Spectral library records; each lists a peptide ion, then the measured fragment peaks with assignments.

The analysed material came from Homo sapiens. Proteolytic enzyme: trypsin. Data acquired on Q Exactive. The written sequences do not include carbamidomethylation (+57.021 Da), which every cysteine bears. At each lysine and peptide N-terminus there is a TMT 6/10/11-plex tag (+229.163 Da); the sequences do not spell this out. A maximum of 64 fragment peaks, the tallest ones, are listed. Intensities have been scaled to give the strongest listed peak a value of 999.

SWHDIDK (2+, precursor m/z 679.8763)
110.071	237	Imm-H
156.123	24	?
158.133	42	?
159.092	43	Imm-W
173.150	68	?
175.156	25	?
176.160	66	?
178.251	56	?
186.153	87	?
188.160	75	?
229.166	21	?
230.170	999	tag ion
248.181	45	?
253.093	145	internal-HD
287.192	25	?
289.208	156	a1
299.192	41	?
307.120	26	?
313.241	19	?
317.202	436	b1
324.146	61	internal-WH
331.235	17	?
348.167	29	?
366.176	22	internal-HDI
376.276	585	y1
422.148	16	?
428.739	47	y5^2+
439.173	45	internal-WHD
474.276	24	y2-17
475.287	221	a2
481.204	62	internal-HDID
485.272	47	b2-18
491.303	179	y2
503.282	230	b2
504.336	23	?
513.264	18	y6-17^2+
526.203	27	?
552.308	23	?
598.241	18	?
600.251	18	?
604.333	21	?
604.387	278	y3
612.345	109	a3
640.341	115	b3
670.871	22	p-18^2+
683.384	31	?
699.344	24	?
719.414	247	y4
755.367	529	b4
840.457	27	a5
856.473	170	y5
868.451	74	b5
919.182	17	?
965.465	18	b6-18
983.478	165	b6
1001.487	59	?
1042.552	57	y6
1044.494	16	?
1129.583	46	?
1183.603	39	?
1186.605	36	?
1200.612	59	?
1201.617	153	?
1203.629	159	?
Confidence: very strong, 99%

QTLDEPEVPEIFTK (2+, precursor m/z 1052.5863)
141.873	34	?
173.134	65	?
175.103	55	?
176.145	38	?
186.151	57	?
188.160	57	?
199.108	57	internal-EP-28
227.103	297	internal-EP
229.167	42	?
230.171	999	tag ion
258.155	132	?
315.259	67	?
326.172	50	internal-PEV
330.234	223	a1
340.187	80	internal-PEI
343.254	204	?
358.231	393	b1
376.276	300	y1
415.249	38	?
431.280	52	a2
441.266	37	b2-18
459.274	327	b2
477.325	300	y2
490.324	172	?
572.360	71	b3
589.393	146	?
624.392	310	y3
687.389	867	b4
732.457	51	?
737.475	141	y4
760.460	250	?
788.438	170	a5
816.428	425	b5
845.544	74	?
859.414	67	?
873.536	159	?
873.699	40	?
963.570	547	y6
1021.038	139	?
1042.540	325	b7
1062.651	41	y7
1141.582	151	b8
1148.327	41	?
1168.551	172	?
1288.729	80	y9
1417.770	42	y10
1452.693	48	?
Confidence: very strong, 99%

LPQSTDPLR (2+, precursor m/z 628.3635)
101.063	11	?
110.072	67	?
112.087	27	Imm-R-17
115.087	36	?
116.071	32	?
136.064	14	?
156.113	23	?
158.092	43	y1-17
173.135	13	?
175.119	491	y1
176.159	69	?
183.149	98	internal-PL-28
188.159	57	?
198.125	16	internal-PQ-28
211.144	66	internal-PL
226.119	121	internal-PQ
228.171	30	?
230.170	794	tag ion
248.181	11	?
271.176	38	y2-17
288.204	12	y2
298.188	26	?
313.150	30	internal-PQS
315.259	280	a1
325.222	26	?
343.254	341	b1
367.245	48	y3-18
368.229	129	y3-17
376.275	45	?
385.256	999	y3
396.185	12	?
445.266	14	?
511.214	26	?
513.336	19	?
529.225	111	internal-PQSTD
568.365	40	b3
655.403	28	b4
688.360	13	y6
853.453	11	?
871.473	208	b6
896.452	23	y8-17
913.474	195	y8
1026.559	12	?
1097.610	47	?
1098.588	60	?
Confidence: very strong, 99%